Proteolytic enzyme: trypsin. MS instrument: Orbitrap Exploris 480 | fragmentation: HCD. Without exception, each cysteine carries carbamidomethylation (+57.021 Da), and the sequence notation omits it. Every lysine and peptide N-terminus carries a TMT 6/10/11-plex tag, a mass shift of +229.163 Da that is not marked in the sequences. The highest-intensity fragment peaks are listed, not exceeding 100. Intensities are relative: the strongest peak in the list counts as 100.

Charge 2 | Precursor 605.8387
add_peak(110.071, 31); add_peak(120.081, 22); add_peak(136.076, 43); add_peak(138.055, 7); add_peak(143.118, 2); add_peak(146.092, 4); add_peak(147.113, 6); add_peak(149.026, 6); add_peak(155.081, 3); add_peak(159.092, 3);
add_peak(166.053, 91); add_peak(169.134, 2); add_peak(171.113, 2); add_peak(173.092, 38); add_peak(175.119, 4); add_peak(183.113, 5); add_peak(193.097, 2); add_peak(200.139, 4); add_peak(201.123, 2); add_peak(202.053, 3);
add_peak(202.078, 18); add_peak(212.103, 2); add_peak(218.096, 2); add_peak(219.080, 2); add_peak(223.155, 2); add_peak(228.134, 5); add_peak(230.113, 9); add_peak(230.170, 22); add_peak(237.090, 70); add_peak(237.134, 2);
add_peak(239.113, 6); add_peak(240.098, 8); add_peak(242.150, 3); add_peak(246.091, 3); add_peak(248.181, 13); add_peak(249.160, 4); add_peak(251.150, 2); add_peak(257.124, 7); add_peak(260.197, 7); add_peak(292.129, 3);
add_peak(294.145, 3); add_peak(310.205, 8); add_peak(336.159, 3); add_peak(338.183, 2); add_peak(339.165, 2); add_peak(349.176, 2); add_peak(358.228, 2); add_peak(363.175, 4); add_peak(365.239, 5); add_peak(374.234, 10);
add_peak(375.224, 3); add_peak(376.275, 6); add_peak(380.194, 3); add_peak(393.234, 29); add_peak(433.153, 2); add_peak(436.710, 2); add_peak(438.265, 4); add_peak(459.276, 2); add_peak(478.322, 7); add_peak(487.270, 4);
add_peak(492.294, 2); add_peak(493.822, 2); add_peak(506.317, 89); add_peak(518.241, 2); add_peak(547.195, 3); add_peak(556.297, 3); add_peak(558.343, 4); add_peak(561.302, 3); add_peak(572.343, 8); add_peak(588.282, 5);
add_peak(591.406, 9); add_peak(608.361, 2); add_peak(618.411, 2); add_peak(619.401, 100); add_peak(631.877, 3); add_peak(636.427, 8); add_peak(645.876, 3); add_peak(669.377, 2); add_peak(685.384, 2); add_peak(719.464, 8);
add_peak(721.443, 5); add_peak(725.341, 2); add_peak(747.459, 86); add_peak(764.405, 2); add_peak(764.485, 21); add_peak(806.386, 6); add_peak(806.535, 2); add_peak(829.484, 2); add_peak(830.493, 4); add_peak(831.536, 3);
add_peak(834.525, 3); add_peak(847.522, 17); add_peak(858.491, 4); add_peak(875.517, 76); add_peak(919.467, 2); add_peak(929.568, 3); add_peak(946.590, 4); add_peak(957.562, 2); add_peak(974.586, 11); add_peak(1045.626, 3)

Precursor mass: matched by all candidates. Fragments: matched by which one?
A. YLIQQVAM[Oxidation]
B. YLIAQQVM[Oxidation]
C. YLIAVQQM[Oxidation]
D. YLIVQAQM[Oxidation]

YLIQQVAM[Oxidation] (A).

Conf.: firm, 99%
Matched peaks: {"166.053": "y_1", "237.090": "y_2", "336.159": "y_3", "393.234": "b_1", "506.317": "b_2", "619.401": "b_3", "747.459": "b_4", "875.517": "b_5", "974.586": "b_6", "1045.626": "b_7", "173.092": "y_2-CH4SO", "219.080": "y_2-H2O", "858.491": "b_5-NH3", "957.562": "b_6-NH3", "365.239": "a_1", "478.322": "a_2", "591.406": "a_3", "719.464": "a_4", "847.522": "a_5", "946.590": "a_6", "143.118": "int. VA-CO", "171.113": "int. VA", "200.139": "int. QV-CO", "228.134": "int. QV", "242.150": "int. IQ", "257.124": "int. QQ", "136.076": "Y immonium", "230.170": "whole tag"}